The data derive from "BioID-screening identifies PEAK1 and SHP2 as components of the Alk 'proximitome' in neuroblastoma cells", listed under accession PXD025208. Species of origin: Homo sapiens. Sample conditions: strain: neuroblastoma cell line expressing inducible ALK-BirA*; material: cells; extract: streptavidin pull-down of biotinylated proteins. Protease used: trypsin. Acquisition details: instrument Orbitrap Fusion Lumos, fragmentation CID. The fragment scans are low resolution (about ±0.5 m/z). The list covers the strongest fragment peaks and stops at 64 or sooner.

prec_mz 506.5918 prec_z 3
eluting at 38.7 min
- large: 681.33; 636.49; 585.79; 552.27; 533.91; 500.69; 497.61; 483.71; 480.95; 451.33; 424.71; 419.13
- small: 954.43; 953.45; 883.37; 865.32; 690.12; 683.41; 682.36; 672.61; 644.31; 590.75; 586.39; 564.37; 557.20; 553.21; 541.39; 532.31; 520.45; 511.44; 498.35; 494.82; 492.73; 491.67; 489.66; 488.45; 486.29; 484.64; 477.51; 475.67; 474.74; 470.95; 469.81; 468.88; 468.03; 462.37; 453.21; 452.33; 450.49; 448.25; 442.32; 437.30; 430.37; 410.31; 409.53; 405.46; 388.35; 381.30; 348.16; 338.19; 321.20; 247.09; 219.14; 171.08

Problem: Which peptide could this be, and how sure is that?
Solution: DMTGK[+304.2071]EDVYR, probability 0.99

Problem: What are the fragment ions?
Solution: [(338.19, "y2"), (437.30, "y3"), (552.27, "y4"), (681.33, "y5"), (585.79, "y7^2"), (636.49, "y8^2"), (424.71, "y8^3"), (247.09, "b2"), (348.16, "b3"), (483.71, "b6^2"), (541.39, "b7^2"), (321.20, "y2-17"), (410.31, "b5-18^2"), (219.14, "a2 or y3^2"), (419.13, "b5^2 or y3-18"), (500.69, "p-18^3"), (553.21, "y4 13C"), (682.36, "y5 13C")]

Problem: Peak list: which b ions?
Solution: b2, b3, b6 and b7.

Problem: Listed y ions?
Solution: y2, y3, y4, y5, y7 and y8.

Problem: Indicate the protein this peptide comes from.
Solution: Coatomer subunit gamma-2 (COPG2, Q9UBF2), residues 112 to 121.